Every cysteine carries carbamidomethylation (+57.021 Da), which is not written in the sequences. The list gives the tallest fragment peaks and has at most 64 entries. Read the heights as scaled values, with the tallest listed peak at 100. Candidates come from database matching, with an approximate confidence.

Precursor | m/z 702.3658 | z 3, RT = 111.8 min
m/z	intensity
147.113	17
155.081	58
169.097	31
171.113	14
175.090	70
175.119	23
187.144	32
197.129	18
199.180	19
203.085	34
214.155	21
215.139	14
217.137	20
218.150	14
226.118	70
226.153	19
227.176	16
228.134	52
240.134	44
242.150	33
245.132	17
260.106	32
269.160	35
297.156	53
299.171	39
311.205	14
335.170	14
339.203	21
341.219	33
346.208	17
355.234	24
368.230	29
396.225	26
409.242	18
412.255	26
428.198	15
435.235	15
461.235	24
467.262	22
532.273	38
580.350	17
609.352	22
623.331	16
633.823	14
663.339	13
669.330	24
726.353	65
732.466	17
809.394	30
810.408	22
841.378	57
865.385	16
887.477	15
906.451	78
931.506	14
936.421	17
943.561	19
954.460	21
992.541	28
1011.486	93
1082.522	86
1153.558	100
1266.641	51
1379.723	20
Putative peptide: AMGPAAVQLLAAGLDGHADQAK (firm)
Mods: none | Elemental formula: C90H149N27O29S | Bonds covered: 17 of 21 | Residues whose order the peaks leave open: A1-M2, P4-A5, A6-Q8
Matched peaks: y1 (147.113) | internal GP (155.081) | internal PA (169.097) | internal AV (171.113) | a2 (175.090) | internal LL-CO (199.180) | b2 (203.085) | internal QL-CO (214.155) | y2 (218.150) | internal GPA (226.118) | internal LL (227.176) | internal VQ (228.134) | internal PAA (240.134) | internal QL (242.150) | b3 (260.106) | internal GPAA (297.156) | internal AVQ (299.171) | y6 2+ (335.170) | internal PAAV (339.203) | internal VQL (341.219) | y3 (346.208) | internal QLL (355.234) | internal AVQL (412.255) | b5 (428.198) | y4 (461.235) | internal PAAVQ (467.262) | y5 (532.273) | y13 2+ (633.823) | y6 (669.330) | b8 (726.353) | y8 (841.378) | y9 (954.460) | y10 (1011.486) | y11 (1082.522) | y12 (1153.558) | y13 (1266.641) | b15 (1379.723)

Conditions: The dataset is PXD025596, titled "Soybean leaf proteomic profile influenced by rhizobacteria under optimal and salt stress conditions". Organism: Glycine max. Sample conditions: material: leaf; setting: growth chamber, vermiculite; time: 28 days after planting. Proteolytic enzyme: trypsin. Acquisition instrument: Q Exactive HF.